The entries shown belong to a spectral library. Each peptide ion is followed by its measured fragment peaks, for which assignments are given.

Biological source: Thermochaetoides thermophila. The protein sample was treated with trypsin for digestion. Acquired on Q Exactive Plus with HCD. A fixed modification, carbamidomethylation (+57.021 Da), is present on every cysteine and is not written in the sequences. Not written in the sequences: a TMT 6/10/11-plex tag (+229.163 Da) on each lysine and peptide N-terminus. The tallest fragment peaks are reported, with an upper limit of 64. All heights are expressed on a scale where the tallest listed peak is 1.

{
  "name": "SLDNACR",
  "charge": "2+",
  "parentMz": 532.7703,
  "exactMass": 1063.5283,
  "ms2": [[545.3113, 1.000, "b3"], [520.2281, 0.979, "y4"], [910.4165, 0.876], [909.4172, 0.832], [907.4061, 0.784], [730.3917, 0.571, "b5"], [659.3545, 0.514, "b4"], [175.1184, 0.431, "y1"], [230.1694, 0.297, "intact tag"], [248.1799, 0.251], [318.1219, 0.246, "y2-17"], [835.3699, 0.237], [487.2657, 0.235], [890.4240, 0.228, "b6"], [702.3967, 0.199, "a5"], [906.4041, 0.187], [133.0426, 0.177, "imm(C(cam))"], [748.3394, 0.161, "y6"], [158.0919, 0.150, "y1-17"], [862.4294, 0.146, "a6"], [523.7634, 0.143, "prec-18^2"], [317.2011, 0.130, "b1"], [430.2847, 0.119, "b2"], [503.2019, 0.117, "y4-17"], [635.2550, 0.115, "y5"], [891.4147, 0.100], [892.3954, 0.094], [173.4634, 0.076], [112.0866, 0.064, "imm(R-17)"], [406.1848, 0.063, "y3"], [799.4153, 0.062], [407.2214, 0.060], [289.2062, 0.059, "a1"], [478.2621, 0.057], [389.1576, 0.057, "y3-17"], [657.3617, 0.053], [511.7586, 0.050], [544.3084, 0.048], [889.3857, 0.046], [447.3109, 0.045], [627.3389, 0.044], [873.3964, 0.042, "b6-17"], [729.3918, 0.040], [515.7440, 0.039], [301.0955, 0.039], [173.4730, 0.038], [473.3265, 0.037], [402.2902, 0.037, "a2"], [423.2056, 0.037], [562.3381, 0.035], [203.0592, 0.035], [188.1591, 0.034], [335.1486, 0.034, "y2"], [186.1523, 0.033], [116.0702, 0.033], [510.2763, 0.033], [712.3809, 0.032, "b5-18"], [365.6988, 0.032], [110.0708, 0.032], [657.0230, 0.031], [631.3577, 0.030, "a4"], [300.1113, 0.030], [173.1493, 0.029], [658.3564, 0.029]]
}
Assignment confidence: 99%

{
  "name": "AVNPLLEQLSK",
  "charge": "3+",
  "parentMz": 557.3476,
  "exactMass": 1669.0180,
  "ms2": [[514.3175, 1.000, "b3"], [463.3067, 0.767, "y2"], [724.4546, 0.491, "b5"], [576.3908, 0.350, "y3"], [376.2747, 0.325, "y1"], [306.1886, 0.257], [833.4925, 0.195, "y5"], [704.4490, 0.181, "y4"], [837.5383, 0.179, "b6"], [362.7305, 0.143], [674.4391, 0.123], [771.4549, 0.120], [966.5804, 0.113, "b7"], [946.5764, 0.113, "y6"], [348.7330, 0.105], [687.4235, 0.096, "y4-17"], [230.1697, 0.094, "intact tag"], [489.3587, 0.078], [696.4596, 0.074, "a5"], [603.4013, 0.070], [884.5389, 0.066], [419.2725, 0.066], [243.1333, 0.066, "int LE"], [240.0973, 0.058, "int EQ-18"], [400.2745, 0.055, "b2"], [703.3823, 0.054], [815.4805, 0.050, "y5-18"], [611.3707, 0.048, "b4"], [473.3267, 0.043], [513.3149, 0.043], [570.3814, 0.042], [546.3431, 0.041], [120.0805, 0.041], [616.3495, 0.040], [343.7226, 0.040, "y4-18^2"], [754.4279, 0.040], [257.6624, 0.038], [258.1076, 0.035, "int EQ"], [787.5240, 0.035], [798.4518, 0.035], [350.7122, 0.034], [700.4141, 0.033], [386.2306, 0.031], [757.9077, 0.031], [867.5137, 0.030], [462.3044, 0.030], [173.4704, 0.030], [301.2068, 0.029, "b1"], [183.1489, 0.029], [489.3017, 0.028], [1094.6410, 0.028, "b8"], [809.5437, 0.027, "a6"], [371.1912, 0.027, "int LEQ"], [757.4098, 0.026], [816.4740, 0.026], [929.5523, 0.025, "y6-17"], [723.4538, 0.025], [215.1386, 0.024, "int LE-28"], [657.4114, 0.024], [686.4399, 0.023, "y4-18"], [756.9097, 0.023], [197.1280, 0.023], [340.2195, 0.022], [973.5009, 0.022]]
}
Assignment confidence: 99%

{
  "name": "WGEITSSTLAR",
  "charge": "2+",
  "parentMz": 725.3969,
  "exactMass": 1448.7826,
  "ms2": [[691.0648, 1.000], [230.1695, 0.737, "intact tag"], [1292.6614, 0.695], [1034.5457, 0.549, "y10"], [1295.6707, 0.484], [175.1185, 0.407, "y1"], [1220.6241, 0.268], [716.3936, 0.263, "prec-18^2"], [602.3128, 0.241, "b3"], [1291.6595, 0.233], [703.3839, 0.222], [715.3959, 0.219, "b4"], [1091.5542, 0.207, "b8"], [848.4814, 0.206, "y8"], [416.2476, 0.195, "b1"], [712.4550, 0.159], [691.3999, 0.157], [816.4437, 0.150, "b5"], [827.4735, 0.147], [735.3982, 0.143, "y7"], [1275.6625, 0.142], [248.1801, 0.140], [1144.6021, 0.134], [1073.5411, 0.133, "b8-18"], [990.5106, 0.124, "b7"], [690.7311, 0.119], [388.2539, 0.118, "a1"], [889.9788, 0.115], [173.4673, 0.114], [977.5214, 0.107, "y9"], [811.5244, 0.104], [925.4979, 0.103], [1204.6366, 0.096, "b9"], [903.4762, 0.092, "b6"], [229.1287, 0.088, "y2-17"], [376.2751, 0.085], [927.5554, 0.080], [1277.6498, 0.080], [957.5340, 0.076], [972.4973, 0.072, "b7-18"], [158.0919, 0.068, "y1-17"], [593.6532, 0.066], [802.4019, 0.066], [401.2697, 0.065], [1274.6458, 0.064], [408.7244, 0.063], [924.9921, 0.060], [889.4829, 0.060], [854.4588, 0.057], [710.3946, 0.056], [537.2764, 0.055], [926.5570, 0.054], [885.4645, 0.054, "b6-18"], [347.7256, 0.054], [173.1491, 0.054], [473.2696, 0.053, "b2"], [731.3651, 0.052], [634.3516, 0.052, "y6"], [694.8815, 0.052], [1047.5239, 0.051], [110.0711, 0.051], [574.3177, 0.050, "a3"], [569.9738, 0.050], [676.3879, 0.049]]
}
Assignment confidence: 99%